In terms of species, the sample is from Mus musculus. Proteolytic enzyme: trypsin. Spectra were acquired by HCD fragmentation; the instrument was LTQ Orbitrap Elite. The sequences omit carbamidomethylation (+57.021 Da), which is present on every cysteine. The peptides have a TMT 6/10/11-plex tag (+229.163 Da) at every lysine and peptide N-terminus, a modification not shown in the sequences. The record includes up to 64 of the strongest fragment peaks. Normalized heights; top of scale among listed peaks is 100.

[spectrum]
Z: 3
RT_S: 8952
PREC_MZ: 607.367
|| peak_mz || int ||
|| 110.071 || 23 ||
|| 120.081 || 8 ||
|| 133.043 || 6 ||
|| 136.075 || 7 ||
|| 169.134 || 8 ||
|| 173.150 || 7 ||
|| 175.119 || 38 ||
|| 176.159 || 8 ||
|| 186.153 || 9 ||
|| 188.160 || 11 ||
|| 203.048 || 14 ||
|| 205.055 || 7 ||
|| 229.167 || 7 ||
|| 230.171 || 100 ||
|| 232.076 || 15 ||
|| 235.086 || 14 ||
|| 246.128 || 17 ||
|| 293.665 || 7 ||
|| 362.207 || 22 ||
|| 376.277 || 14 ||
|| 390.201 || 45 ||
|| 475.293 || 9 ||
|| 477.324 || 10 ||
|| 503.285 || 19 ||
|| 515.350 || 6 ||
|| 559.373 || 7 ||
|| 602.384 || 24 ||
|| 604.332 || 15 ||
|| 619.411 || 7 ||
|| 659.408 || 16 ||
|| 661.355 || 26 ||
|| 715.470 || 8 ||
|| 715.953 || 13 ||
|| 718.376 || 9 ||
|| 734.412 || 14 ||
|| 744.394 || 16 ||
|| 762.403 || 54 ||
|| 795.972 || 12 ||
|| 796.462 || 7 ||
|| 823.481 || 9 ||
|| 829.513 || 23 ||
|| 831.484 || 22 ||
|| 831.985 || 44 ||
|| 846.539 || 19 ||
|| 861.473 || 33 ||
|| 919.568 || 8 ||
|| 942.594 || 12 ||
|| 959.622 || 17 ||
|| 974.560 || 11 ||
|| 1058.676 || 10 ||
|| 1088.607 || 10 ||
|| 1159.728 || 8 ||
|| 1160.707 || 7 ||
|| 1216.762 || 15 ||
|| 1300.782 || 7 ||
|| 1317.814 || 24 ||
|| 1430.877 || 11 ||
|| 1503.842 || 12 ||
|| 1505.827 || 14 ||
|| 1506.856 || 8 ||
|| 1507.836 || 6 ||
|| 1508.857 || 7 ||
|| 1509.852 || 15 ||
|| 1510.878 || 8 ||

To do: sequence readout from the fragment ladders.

With m/z 607.367 and charge 3+, the precursor has a neutral mass of 1819.079 Da.

Start at 19.018 (water plus a proton) and follow the y series from the C-terminus:
y1 175.119: +156.101 = R
y3 619.411: +444.292 = perhaps K(+229.16) + S (order unknown)
y5 846.539: +227.128 = perhaps A + R, or L/I + N, or Q + V (order unknown)
y6 959.622: +113.083 = L/I
y8 1159.728: +200.106 = perhaps L/I + S, or T + V (order unknown)
y9 1216.762: +57.034 = G
y10 1317.814: +101.052 = T
From the final y ion to the whole peptide (MH+): 502.27 = perhaps C(+57.02) + L/I, or S + W, after taking off the terminal +229.16 (order unknown)

The b ladder begins at 1.007 (a proton) and is read from the N-terminus:
b1 390.201: +389.194 = C(+57.02) with the terminal +229.16
b2 503.285: +113.084 = L/I
b3 604.332: +101.047 = T
b4 661.355: +57.023 = G
b5 762.403: +101.048 = T
b6 861.473: +99.070 = V
b7 974.560: +113.087 = L/I
b8 1088.607: +114.047 = N

Across the two ladders, b 1088.607 to the complement of y 619.411: 113.08 = L/I

That gives CLTGTVLNL{444.292}R; these steps do not settle the rest. I and L are not distinguished.

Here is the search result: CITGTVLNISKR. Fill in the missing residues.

SK[+229.1629] weighs 444.290, for the gap of 444.292.
Peptide mass: 1819.076 Da (calculated).

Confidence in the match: firm, 99%
Peak assignments:
230.17,intact tag
762.40,b5
390.20,b1
175.12,y1
861.47,b6
661.36,b4
602.38,y3-NH3
1317.81,y10
829.51,y5-NH3
362.21,a1
503.29,b2
846.54,y5
959.62,y6
744.39,b5-H2O
659.41,y10(2+)
1216.76,y9
604.33,b3
734.41,a5
715.95,y11(2+)
942.59,y6-NH3
974.56,b7
1088.61,b8
475.29,a2
715.47,y4-NH3
1159.73,y8
619.41,y3
1300.78,y10-NH3
133.04,imm. C(cam)
515.35,y2-NH3